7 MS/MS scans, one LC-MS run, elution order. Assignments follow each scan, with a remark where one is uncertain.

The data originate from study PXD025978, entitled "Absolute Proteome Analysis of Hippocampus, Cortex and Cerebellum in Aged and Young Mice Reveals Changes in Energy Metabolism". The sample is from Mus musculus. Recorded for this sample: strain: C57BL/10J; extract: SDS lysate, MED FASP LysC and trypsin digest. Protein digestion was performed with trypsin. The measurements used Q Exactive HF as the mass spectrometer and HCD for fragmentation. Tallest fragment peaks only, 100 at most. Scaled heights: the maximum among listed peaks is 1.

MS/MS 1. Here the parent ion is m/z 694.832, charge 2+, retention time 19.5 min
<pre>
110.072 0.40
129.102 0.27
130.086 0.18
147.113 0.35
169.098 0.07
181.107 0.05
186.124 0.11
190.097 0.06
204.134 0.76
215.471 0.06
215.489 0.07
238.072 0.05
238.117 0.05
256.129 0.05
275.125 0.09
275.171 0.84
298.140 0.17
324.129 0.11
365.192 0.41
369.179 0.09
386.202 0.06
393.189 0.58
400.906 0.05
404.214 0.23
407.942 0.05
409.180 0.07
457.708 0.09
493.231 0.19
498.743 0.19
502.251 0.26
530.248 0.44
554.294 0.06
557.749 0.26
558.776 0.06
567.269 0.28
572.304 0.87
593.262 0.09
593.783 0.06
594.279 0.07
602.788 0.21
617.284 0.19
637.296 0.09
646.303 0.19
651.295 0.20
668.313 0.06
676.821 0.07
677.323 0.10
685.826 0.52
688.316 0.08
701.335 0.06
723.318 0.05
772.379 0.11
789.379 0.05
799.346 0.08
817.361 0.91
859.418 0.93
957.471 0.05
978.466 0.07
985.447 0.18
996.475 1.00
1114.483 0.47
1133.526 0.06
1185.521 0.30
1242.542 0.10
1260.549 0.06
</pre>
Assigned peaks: 147.113: y1 | 204.134: y2 | 275.171: y3 | 404.214: y4 | 572.304: y6 | 701.335: y7 | 772.379: y8 | 859.418: y9 | 996.475: y10 | 498.743: y10²⁺ | 1133.526: y11 | 567.269: y11²⁺ | 602.788: y12²⁺ | 646.303: y13²⁺ | 256.129: b3 | 393.189: b4 | 530.248: b5 | 617.284: b6 | 688.316: b7 | 817.361: b8 | 409.180: b8²⁺ | 457.708: b9²⁺ | 985.447: b10 | 493.231: b10²⁺ | 1114.483: b11 | 557.749: b11²⁺ | 1185.521: b12 | 593.262: b12²⁺ | 1242.542: b13 | 129.102: y1-H2O | 130.086: y1-NH3 | 186.124: y2-H2O | 386.202: y4-H2O | 554.294: y6-H2O | 978.466: y10-H2O | 593.783: y12-H2O²⁺ | 594.279: y12-NH3²⁺ | 637.296: y13-H2O²⁺ | 238.117: b3-H2O | 799.346: b8-H2O | 365.192: a4 | 502.251: a5 | 685.826: precursor-H2O²⁺ | 169.098: internal PA | 275.125: internal HH | 298.140: internal AEP | 369.179: internal AEPA | 110.072: H immonium
Sequences that fit: {"PSAHHSAEPAEAGK": 0.99}
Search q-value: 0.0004
Peptide ends: one end was not made by the enzyme

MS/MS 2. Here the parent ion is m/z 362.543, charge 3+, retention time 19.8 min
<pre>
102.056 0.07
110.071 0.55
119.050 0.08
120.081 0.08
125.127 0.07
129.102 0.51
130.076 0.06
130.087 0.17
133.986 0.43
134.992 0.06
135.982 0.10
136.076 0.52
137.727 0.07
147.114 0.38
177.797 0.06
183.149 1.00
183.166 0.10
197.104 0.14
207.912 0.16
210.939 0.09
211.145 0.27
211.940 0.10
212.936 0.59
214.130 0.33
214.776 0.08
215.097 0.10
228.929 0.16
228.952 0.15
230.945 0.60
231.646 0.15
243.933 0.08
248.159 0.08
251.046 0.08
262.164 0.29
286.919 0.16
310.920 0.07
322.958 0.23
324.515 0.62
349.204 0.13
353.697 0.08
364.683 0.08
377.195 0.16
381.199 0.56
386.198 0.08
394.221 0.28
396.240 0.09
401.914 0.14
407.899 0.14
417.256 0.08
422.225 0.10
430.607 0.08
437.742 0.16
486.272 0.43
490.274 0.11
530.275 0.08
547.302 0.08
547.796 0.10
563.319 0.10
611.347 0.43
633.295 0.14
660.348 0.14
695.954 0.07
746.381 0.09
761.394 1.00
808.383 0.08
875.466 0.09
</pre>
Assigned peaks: 147.114: y1 | 417.256: y3 | 660.348: y5 | 761.394: y6 | 381.199: y6²⁺ | 437.742: y7²⁺ | 486.272: y8²⁺ | 324.515: y8³⁺ | 211.145: b2 | 129.102: y1-H2O | 130.087: y1-NH3 | 183.149: a2 | 102.056: E immonium
Sequences that fit: {"IPITNENRK with an M+1 precursor": 0.99}
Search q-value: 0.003

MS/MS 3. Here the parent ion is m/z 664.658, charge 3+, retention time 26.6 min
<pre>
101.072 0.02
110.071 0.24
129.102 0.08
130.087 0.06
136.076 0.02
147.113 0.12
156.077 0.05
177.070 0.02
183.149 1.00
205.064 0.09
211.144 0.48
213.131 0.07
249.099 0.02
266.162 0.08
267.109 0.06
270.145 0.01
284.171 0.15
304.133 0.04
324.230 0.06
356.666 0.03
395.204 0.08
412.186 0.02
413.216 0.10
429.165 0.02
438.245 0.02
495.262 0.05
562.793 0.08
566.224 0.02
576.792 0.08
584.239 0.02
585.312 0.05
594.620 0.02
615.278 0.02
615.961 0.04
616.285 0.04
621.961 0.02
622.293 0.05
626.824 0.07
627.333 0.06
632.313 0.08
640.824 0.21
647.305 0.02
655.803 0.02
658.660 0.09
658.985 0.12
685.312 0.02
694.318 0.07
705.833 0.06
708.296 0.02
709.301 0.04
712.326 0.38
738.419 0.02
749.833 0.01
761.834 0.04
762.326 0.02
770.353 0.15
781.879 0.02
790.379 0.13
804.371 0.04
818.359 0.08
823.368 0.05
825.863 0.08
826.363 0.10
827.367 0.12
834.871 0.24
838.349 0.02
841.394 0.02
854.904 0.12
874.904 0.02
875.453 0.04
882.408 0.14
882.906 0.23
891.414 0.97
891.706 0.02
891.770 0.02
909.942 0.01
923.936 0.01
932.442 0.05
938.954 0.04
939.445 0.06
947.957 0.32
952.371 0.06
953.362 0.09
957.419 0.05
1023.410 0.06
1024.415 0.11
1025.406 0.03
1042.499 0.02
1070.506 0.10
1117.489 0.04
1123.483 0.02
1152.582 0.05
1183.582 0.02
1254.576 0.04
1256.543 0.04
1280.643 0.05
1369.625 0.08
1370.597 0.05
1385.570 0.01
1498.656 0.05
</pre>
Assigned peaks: 147.113: y1 | 284.171: y2 | 413.216: y3 | 615.278: y5 | 712.326: y6 | 356.666: y6²⁺ | 1117.489: y10 | 705.833: y12²⁺ | 770.353: y13²⁺ | 834.871: y14²⁺ | 891.414: y15²⁺ | 947.957: y16²⁺ | 211.144: b2 | 324.230: b3 | 738.419: b6 | 438.245: b7²⁺ | 495.262: b9²⁺ | 1152.582: b10 | 576.792: b10²⁺ | 1280.643: b11 | 640.824: b11²⁺ | 790.379: b14²⁺ | 854.904: b15²⁺ | 129.102: y1-H2O | 130.087: y1-NH3 | 266.162: y2-H2O | 395.204: y3-H2O | 694.318: y6-H2O | 823.368: y7-NH3 | 412.186: y7-NH3²⁺ | 761.834: y13-NH3²⁺ | 825.863: y14-H2O²⁺ | 826.363: y14-NH3²⁺ | 882.408: y15-H2O²⁺ | 882.906: y15-NH3²⁺ | 938.954: y16-H2O²⁺ | 939.445: y16-NH3²⁺ | 632.313: b11-NH3²⁺ | 781.879: b14-NH3²⁺ | 183.149: a2 | 658.660: precursor-H2O³⁺ | 658.985: precursor-NH3³⁺ | 249.099: internal EH-H2O | 267.109: internal EH | 429.165: internal PSDE | 566.224: internal PSDEH | 101.072: Q immonium | 110.071: H immonium | 136.076: Y immonium
Sequences that fit: {"PIIEERHGGYQPSDEHK": 0.99}
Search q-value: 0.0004
Peptide ends: one end was not made by the enzyme

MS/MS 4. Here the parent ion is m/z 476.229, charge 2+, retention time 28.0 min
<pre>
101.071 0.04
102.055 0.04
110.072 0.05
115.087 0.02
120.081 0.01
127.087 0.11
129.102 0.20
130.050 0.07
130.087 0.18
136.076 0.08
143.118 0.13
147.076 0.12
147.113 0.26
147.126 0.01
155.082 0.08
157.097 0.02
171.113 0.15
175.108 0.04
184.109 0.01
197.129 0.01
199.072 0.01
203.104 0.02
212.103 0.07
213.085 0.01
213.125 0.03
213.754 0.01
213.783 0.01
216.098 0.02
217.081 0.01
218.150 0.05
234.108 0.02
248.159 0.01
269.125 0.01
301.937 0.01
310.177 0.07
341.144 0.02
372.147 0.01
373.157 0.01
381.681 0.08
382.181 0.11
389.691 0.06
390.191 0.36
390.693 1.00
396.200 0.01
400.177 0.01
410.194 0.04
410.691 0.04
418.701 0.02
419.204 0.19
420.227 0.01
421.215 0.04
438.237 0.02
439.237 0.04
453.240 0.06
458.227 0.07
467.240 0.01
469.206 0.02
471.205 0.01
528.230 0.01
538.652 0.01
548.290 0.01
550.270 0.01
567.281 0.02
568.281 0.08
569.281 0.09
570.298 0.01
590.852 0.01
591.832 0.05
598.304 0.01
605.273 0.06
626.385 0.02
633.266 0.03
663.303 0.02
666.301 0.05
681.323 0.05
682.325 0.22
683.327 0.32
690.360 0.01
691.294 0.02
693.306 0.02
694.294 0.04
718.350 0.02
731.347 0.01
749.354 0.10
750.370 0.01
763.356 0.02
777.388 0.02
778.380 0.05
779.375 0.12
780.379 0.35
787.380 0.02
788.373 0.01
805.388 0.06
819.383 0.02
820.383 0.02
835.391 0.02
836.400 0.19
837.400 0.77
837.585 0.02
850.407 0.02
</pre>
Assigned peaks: 147.076: y1 | 234.108: y2 | 749.354: y6 | 850.407: y7 | 203.104: b2 | 605.273: b5 | 718.350: b6 | 805.388: b7 | 130.050: y1-NH3 | 216.098: y2-H2O | 217.081: y2-NH3 | 731.347: y6-H2O | 787.380: b7-H2O | 788.373: b7-NH3 | 175.108: a2 | 690.360: a6 | 777.388: a7 | 101.071: Q immonium
Sequences that fit: {"TTMRDLSQ": 0.50}

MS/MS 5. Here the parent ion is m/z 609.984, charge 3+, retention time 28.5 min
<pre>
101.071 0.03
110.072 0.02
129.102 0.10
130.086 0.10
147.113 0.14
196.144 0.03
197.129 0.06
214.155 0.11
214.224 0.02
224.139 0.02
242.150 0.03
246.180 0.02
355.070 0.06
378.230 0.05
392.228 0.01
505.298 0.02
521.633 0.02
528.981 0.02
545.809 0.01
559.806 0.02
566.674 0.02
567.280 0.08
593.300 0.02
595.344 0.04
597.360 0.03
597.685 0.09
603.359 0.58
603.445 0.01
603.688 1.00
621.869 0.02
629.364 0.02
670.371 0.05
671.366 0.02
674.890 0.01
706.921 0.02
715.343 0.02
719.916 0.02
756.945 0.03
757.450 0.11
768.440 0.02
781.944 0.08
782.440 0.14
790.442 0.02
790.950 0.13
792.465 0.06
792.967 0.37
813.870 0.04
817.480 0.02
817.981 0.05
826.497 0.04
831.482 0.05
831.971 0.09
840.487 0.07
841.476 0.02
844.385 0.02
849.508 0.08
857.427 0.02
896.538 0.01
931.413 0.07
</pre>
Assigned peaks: 147.113: y1 | 715.343: y7 | 844.385: y8 | 931.413: y9 | 857.427: y16²⁺ | 670.371: b6 | 392.228: b7²⁺ | 896.538: b8 | 129.102: y1-H2O | 130.086: y1-NH3 | 101.071: Q immonium | 110.072: H immonium
Sequences that fit: {"LSQRGQLLSEESHSAGK with an M+1 precursor": 0.90}
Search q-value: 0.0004

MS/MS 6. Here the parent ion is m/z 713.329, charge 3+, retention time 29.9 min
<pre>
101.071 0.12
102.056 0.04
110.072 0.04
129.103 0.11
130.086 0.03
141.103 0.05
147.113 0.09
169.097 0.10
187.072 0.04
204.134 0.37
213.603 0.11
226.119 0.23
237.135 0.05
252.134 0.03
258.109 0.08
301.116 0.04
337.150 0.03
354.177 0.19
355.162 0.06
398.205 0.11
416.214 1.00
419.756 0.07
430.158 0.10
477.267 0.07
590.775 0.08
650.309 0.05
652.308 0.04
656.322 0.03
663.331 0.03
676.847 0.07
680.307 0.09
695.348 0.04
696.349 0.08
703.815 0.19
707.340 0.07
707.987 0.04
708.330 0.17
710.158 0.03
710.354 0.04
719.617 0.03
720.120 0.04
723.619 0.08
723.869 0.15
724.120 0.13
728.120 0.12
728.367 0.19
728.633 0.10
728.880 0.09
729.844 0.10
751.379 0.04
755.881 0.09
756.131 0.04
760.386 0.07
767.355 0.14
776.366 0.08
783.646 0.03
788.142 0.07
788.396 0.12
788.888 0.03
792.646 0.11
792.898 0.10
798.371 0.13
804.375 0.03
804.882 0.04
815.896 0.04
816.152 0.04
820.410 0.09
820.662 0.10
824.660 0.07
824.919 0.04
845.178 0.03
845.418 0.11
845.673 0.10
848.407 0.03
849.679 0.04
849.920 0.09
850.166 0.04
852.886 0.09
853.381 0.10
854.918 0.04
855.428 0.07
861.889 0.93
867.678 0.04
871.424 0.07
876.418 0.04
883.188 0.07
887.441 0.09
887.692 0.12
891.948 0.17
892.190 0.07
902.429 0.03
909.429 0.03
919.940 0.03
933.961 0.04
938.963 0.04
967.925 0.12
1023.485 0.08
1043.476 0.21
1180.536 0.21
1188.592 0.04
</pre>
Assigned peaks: 147.113: y1 | 204.134: y2 | 416.214: y4 | 729.844: y13²⁺ | 798.371: y14²⁺ | 854.918: y15²⁺ | 301.116: b3 | 430.158: b4 | 680.307: b6 | 804.375: b14²⁺ | 861.889: b15²⁺ | 967.925: b17²⁺ | 129.103: y1-H2O | 130.086: y1-NH3 | 398.205: y4-H2O | 852.886: b15-H2O²⁺ | 853.381: b15-NH3²⁺ | 652.308: a6 | 101.071: Q immonium | 102.056: E immonium | 110.072: H immonium | 804.882: b14²⁺ iso1
Sequences that fit: {"GDQELHGDQTRIQEDPN(deam)GK": 0.90}
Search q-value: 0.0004

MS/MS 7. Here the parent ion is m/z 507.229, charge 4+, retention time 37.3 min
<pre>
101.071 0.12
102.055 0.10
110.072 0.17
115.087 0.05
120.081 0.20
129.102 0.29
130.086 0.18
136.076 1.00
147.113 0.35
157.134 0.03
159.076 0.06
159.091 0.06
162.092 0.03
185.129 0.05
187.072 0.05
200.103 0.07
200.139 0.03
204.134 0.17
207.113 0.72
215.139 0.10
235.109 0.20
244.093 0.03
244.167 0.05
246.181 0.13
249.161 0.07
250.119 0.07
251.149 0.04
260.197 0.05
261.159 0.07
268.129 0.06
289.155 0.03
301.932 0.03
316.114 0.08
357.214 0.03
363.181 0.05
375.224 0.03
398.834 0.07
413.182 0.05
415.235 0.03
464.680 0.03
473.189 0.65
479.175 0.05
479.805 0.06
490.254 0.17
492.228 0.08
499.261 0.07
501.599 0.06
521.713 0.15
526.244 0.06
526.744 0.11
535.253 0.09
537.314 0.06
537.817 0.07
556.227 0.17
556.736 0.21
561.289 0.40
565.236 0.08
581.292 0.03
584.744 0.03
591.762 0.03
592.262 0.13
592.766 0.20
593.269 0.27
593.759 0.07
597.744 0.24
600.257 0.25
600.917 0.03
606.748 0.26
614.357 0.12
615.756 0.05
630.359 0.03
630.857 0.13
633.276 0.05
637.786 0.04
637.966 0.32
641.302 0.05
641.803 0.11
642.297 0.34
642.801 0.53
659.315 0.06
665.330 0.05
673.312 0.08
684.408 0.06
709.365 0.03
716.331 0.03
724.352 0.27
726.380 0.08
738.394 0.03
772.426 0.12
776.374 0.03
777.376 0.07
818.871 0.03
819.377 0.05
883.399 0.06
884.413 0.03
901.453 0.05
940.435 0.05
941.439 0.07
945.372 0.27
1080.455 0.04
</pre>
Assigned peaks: 147.113: y1 | 246.181: y2 | 375.224: y3 | 490.254: y4 | 561.289: y5 | 724.352: y6 | 945.372: b7 | 473.189: b7²⁺ | 521.713: b8²⁺ | 565.236: b9²⁺ | 615.756: b10²⁺ | 129.102: y1-H2O | 130.086: y1-NH3 | 357.214: y3-H2O | 777.376: y7-H2O | 464.680: b7-NH3²⁺ | 556.227: b9-H2O²⁺ | 606.748: b10-H2O²⁺ | 316.114: internal ADE | 479.175: internal YADE | 102.055: E immonium | 110.072: H immonium | 136.076: Y immonium
Sequences that fit: {"YREDHEDPSTAYADEVK with an M+1 precursor": 0.99}
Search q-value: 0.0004